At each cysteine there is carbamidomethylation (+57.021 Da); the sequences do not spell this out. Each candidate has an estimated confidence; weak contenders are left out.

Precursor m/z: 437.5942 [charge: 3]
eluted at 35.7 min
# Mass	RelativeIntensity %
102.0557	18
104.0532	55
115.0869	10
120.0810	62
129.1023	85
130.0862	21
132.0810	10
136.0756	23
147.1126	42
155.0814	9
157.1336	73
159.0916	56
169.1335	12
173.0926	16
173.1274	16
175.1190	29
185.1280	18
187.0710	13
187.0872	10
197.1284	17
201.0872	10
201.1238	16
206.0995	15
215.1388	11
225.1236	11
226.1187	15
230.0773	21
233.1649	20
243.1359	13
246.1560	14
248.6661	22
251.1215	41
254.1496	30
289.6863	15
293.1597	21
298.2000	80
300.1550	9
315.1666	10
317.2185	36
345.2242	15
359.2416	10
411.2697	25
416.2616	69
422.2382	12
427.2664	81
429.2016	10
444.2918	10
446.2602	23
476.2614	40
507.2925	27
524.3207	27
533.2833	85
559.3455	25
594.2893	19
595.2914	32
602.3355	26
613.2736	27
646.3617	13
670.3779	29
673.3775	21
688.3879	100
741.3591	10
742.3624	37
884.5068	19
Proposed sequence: ALKNPVELEGIK (very high)
PTMs: none
Precursor error: +0.2 ppm
Intensity explained: 37%
Bond coverage: 8 of 11
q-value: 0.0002
Residues whose order the peaks leave open: A1-L2, K3-N4, G10-I11
Ion assignments: 147.1126 [y1], 317.2185 [y3], 446.2602 [y4], 559.3455 [y5], 688.3879 [y6], 884.5068 [y8], 185.1280 [b2], 427.2664 [b4], 524.3207 [b5], 129.1023 [y1-18], 130.0862 [y1-17], 670.3779 [y6-18], 507.2925 [b5-17], 254.1496 [b5-17^2+], 157.1336 [a2], 300.1550 [int(LEG)], 429.2016 [int(ELEG)], 102.0557 [E immonium]

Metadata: Proteins were proteolysed with trypsin. The peptides were measured on Q Exactive HF.